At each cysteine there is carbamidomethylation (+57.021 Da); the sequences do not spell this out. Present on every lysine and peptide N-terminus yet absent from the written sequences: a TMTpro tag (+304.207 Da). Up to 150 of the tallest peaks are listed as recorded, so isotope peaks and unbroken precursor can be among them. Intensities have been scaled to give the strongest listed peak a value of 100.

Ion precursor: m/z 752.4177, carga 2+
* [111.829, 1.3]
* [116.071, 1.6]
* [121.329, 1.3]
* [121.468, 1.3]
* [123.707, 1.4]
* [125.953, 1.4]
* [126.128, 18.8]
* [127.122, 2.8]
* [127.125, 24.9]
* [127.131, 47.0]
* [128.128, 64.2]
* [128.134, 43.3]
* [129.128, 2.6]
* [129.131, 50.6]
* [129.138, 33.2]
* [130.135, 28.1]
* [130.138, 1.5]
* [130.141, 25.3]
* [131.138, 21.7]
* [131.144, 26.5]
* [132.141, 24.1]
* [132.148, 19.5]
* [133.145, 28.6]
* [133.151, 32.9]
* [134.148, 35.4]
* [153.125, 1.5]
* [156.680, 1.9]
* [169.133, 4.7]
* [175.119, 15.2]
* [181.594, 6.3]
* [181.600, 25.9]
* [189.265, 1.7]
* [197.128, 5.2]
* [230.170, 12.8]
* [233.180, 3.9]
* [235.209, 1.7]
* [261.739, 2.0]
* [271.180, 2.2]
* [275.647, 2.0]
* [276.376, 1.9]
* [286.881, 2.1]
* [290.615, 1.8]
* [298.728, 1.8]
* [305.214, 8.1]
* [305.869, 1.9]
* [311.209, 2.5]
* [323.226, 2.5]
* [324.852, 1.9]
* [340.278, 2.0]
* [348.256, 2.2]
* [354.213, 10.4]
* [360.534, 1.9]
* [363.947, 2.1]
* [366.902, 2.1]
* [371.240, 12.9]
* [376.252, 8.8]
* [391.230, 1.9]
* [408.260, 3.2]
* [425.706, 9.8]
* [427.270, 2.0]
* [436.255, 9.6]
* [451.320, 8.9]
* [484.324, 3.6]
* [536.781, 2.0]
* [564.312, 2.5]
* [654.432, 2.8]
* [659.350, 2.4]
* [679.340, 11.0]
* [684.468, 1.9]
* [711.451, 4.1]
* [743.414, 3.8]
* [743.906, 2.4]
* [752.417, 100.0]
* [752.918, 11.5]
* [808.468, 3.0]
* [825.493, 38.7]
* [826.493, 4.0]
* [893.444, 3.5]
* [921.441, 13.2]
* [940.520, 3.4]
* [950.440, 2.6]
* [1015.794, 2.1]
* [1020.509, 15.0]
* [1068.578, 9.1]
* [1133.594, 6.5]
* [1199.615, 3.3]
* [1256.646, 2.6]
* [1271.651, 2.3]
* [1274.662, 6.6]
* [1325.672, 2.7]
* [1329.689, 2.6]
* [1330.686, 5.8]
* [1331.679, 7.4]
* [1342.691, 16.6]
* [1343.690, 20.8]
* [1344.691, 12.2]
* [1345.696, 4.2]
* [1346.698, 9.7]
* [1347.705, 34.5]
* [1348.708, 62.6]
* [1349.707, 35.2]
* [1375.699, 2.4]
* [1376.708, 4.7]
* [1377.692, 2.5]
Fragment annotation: 126.128 (reporter); 127.122 (reporter); 127.125 (reporter); 127.131 (reporter); 128.128 (reporter); 128.134 (reporter); 129.128 (reporter); 129.131 (reporter); 129.138 (reporter); 130.135 (reporter); 130.138 (reporter); 130.141 (reporter); 131.138 (reporter); 131.144 (reporter); 132.141 (reporter); 132.148 (reporter); 133.145 (reporter); 133.151 (reporter); 134.148 (reporter); 175.119 (y1+); 305.214 (intact tag); 354.213 (y3-NH3+); 371.240 (y3+); 408.260 (a1+); 436.255 (b1+); 484.324 (y4+); 564.312 (b2+); 654.432 (y6+); 679.340 (b3+); 711.451 (y7+); 743.414 (precursor-H2O++); 743.906 (precursor-NH3++); 752.417 (precursor++); 752.918 (precursor++ isotope); 808.468 (y8-NH3+); 825.493 (y8+); 826.493 (y8+ isotope); 893.444 (a6+); 921.441 (b6+); 940.520 (y9+); 1020.509 (b7+); 1068.578 (y10+); 1133.594 (b8+)
Suggested sequence: MQDNGAVIPVR (99%)
Mods: only the fixed ones; Theoretical neutral mass: 1502.8200 Da; Mass error: +0.6 ppm; Bonds covered: 9 of 10; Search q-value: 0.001; From protein: S-adenosylmethionine synthase isoform type-1 (Mat1a, Q91X83); Protein positions: 190-200; Species: Mus musculus; Cleavage: one end was not made by the enzyme; Order not shown by the fragments: P9-V10

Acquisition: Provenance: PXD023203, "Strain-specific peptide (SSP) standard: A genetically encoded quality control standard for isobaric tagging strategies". This one is from Mus musculus. Digestion: trypsin. Data were collected with HCD fragmentation on Orbitrap Eclipse.